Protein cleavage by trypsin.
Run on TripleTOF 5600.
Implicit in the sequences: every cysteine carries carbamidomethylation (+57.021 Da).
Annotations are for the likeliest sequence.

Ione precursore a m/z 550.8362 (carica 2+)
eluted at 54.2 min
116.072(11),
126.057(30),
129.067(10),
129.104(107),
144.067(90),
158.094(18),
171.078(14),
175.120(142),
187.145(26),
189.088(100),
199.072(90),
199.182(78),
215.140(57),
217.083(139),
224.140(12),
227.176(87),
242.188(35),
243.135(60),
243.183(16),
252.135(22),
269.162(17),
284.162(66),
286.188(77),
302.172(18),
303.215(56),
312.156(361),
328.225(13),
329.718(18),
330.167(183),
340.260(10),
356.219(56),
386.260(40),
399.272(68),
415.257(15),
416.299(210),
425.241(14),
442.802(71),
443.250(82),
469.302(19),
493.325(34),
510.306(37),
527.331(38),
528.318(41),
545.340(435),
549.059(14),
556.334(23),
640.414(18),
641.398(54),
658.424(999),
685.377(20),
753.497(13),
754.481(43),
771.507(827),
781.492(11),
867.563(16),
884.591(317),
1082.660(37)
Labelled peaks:
mz,ion
658.424,y5
771.507,y6
545.340,y4
312.156,b3-H2O
884.591,y7
416.299,y3
330.167,b3
175.120,y1
217.083,b2
189.088,a2
199.072,b2-H2O
227.176,LL internal
443.250,b4
199.182,LL-CO internal
286.188,y2-NH3
442.802,y7^2
399.272,y3-NH3
243.135,LE internal
215.140,TL internal
356.219,LLE internal
303.215,y2
641.398,y5-NH3
754.481,y6-NH3
528.318,y4-NH3
386.260,y6^2
527.331,y4-H2O
242.188,LK internal
493.325,y8^2
187.145,TL-CO internal
556.334,b5
685.377,b6
469.302,LLLE internal
158.094,y1-NH3
329.718,y5^2
302.172,a3
640.414,y5-H2O
867.563,y7-NH3
415.257,a4
425.241,b4-H2O
753.497,y6-H2O
328.225,TLL internal
340.260,LLL internal
Possible peptides: {"DTLLLELKR": "99%"}
Calculated mass: 1099.6601 Da
Intensity explained: 91%
Bonds covered: 8 of 8
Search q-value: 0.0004
Precursor neutral mass: 1099.658 Da
Stretches of unproven order: none